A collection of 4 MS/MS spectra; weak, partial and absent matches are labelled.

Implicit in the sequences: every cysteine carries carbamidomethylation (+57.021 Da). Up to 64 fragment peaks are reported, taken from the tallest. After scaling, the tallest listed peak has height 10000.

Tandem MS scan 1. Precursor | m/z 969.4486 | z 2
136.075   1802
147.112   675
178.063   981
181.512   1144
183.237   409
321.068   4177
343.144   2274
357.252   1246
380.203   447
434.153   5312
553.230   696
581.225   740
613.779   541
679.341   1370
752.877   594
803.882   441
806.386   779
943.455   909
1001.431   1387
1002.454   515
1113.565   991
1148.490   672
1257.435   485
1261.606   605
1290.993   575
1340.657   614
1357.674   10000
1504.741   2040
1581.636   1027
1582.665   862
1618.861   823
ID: CCLFPFGLHCTGMPIK
Conf.: 99%
Modifications: only the fixed ones; Calculated monoisotopic mass: 1936.8820 Da; Precursor error: +0.3 ppm; Backbone bonds with an ion: 8 of 15; Source protein: Leucine--tRNA ligase, cytoplasmic (LARS1, Q9P2J5); Precursor neutral mass: 1936.883 Da
Peak labels:
147.112 y1
321.068 b2
357.252 y3
434.153 b3
553.230 a4
581.225 b4
679.341 y12^2+
752.877 y13^2+
806.386 y7
943.455 y8
1113.565 y10
1340.657 y12-17
1357.674 y12
1504.741 y13
1581.636 b13

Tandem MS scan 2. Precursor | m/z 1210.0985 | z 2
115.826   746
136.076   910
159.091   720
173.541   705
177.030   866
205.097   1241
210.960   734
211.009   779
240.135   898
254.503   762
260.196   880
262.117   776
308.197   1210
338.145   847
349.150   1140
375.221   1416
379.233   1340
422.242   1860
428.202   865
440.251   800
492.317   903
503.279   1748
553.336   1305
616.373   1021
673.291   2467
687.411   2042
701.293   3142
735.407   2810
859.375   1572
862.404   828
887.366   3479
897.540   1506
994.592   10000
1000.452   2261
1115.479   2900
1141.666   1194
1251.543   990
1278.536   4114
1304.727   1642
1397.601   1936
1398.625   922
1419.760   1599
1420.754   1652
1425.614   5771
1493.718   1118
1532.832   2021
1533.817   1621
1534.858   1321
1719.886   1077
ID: FSEAEHWLDYFPPLAIQDLK
Conf.: 99%
Modifications: none; Calculated monoisotopic mass: 2418.1896 Da; Precursor error: -3.0 ppm; Backbone bonds with an ion: 12 of 19; Source protein: Leucine--tRNA ligase, cytoplasmic (LARS1, Q9P2J5); Precursor neutral mass: 2418.182 Da
Peak labels:
136.076 imm(Y)
159.091 imm(W)
260.196 y2
308.197 int. PPL
338.145 int. AEH
375.221 y3
379.233 int. PPLA
492.317 int. PPLAI
503.279 y4
616.373 y5
673.291 a6
687.411 y6
701.293 b6
859.375 a7
887.366 b7
897.540 y8
994.592 y9
1000.452 b8
1115.479 b9
1141.666 y10
1278.536 b10
1304.727 y11
1419.760 y12
1420.754 y12 13C
1425.614 b11
1532.832 y13

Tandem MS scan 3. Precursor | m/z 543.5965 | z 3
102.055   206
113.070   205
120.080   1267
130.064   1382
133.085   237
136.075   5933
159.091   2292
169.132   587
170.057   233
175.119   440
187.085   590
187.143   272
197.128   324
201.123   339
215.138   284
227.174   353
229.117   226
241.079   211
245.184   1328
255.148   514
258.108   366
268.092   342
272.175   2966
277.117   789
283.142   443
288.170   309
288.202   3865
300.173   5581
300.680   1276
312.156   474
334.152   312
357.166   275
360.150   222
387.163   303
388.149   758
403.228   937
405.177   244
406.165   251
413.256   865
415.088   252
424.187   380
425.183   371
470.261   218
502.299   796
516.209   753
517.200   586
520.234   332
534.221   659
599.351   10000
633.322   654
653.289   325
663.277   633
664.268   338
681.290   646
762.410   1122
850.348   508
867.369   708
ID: QEFEFWYPVDLR
Conf.: 99%
Modifications: none; Calculated monoisotopic mass: 1627.7671 Da; Precursor error: +0.4 ppm; Backbone bonds with an ion: 10 of 11; Source protein: Leucine--tRNA ligase, cytoplasmic (LARS1, Q9P2J5); Precursor neutral mass: 1627.768 Da
Peak labels:
102.055 imm(E)
120.080 imm(F)
136.075 imm(Y)
159.091 imm(W)
169.132 int. PV-28
175.119 y1
197.128 int. PV
201.123 int. DL-28
229.117 int. DL
241.079 b2-17
258.108 b2
277.117 int. EF
288.202 y2
312.156 int. PVD
334.152 int. FW
387.163 b3-18
388.149 b3-17
403.228 y3
405.177 b3
424.187 int. FEF
502.299 y4
516.209 b4-18
517.200 b4-17
534.221 b4
599.351 y5
653.289 a5
663.277 b5-18
664.268 b5-17
681.290 b5
762.410 y6
850.348 b6-17
867.369 b6

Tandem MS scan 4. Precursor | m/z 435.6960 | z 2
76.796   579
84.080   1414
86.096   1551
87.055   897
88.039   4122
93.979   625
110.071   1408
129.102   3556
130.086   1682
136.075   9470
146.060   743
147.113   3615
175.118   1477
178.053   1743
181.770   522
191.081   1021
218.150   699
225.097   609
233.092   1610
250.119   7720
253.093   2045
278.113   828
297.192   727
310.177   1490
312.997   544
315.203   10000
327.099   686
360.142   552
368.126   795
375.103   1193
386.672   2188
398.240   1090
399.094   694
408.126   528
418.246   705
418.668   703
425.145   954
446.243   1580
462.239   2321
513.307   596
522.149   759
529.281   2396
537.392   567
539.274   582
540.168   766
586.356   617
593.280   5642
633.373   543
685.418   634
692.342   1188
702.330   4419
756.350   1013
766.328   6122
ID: NYM(+15.99)MPAK
Conf.: 80%
Alternatives: NYMM(+15.99)PAK, probability 15%
Source protein: Leucine--tRNA ligase, cytoplasmic (LARS1, Q9P2J5); Precursor neutral mass: 869.377 Da
Peak labels under the best match:
84.080 imm(K-17)
87.055 a1
129.102 y1-18
130.086 y1-17
136.075 imm(Y)
147.113 y1
218.150 y2
250.119 a2
278.113 b2
297.192 y3-18
315.203 y3
408.126 b3-17
425.145 b3
446.243 y4
529.281 y5-64
593.280 y5
692.342 y6-64
756.350 y6

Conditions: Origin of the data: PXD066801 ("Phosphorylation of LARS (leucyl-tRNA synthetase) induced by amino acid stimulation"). Derived from Homo sapiens. HEK293T cells transfected with FLAG-LARS; RIPA lysis, anti-FLAG resin pull-down, SDS-PAGE, in-gel trypsin digestion of LARS band, graphite desalting; label-free LC-MS/MS on Orbitrap Eclipse. Conditions of this sample: strain: HEK293T; material: cells; genotype: overexpression of FLAG-tagged LARS; extract: anti-FLAG affinity purification, in-gel digest of LARS band. The protease used was trypsin. These spectra were measured on Orbitrap Eclipse.